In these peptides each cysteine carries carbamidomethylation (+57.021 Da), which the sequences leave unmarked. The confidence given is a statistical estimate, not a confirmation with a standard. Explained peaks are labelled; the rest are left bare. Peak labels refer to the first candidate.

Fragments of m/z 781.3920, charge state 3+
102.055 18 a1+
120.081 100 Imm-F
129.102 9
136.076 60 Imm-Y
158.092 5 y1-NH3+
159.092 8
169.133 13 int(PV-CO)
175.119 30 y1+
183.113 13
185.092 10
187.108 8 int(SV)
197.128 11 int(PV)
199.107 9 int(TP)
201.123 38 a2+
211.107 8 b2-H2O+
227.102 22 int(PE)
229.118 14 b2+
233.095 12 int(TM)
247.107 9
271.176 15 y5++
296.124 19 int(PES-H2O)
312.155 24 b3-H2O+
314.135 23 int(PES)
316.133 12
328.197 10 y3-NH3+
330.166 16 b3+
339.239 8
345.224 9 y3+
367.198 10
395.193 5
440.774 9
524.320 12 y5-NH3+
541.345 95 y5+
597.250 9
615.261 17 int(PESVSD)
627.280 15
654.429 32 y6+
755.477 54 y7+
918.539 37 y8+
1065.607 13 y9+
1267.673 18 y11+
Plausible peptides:
#1 EVTMTTPESVSDFYTLPVGIR, 99%
Mods: none
Formula: C104H164N24O35S
Calculated mass: 2341.1512 Da
Backbone bonds with an ion: 10 of 20
Protein: Beta-glucuronidase (Gusb, P06760)
Position in protein: 303-323
Protein's organism: Rattus norvegicus
Neutral mass: 2341.154 Da
Peptide ends: one end was not made by the enzyme
Order taken from the database: E1-V2, M4-V10, S11-D12, P17-V18, G19-I20

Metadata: The analysed material came from Rattus norvegicus. Enzyme used for proteolysis: trypsin.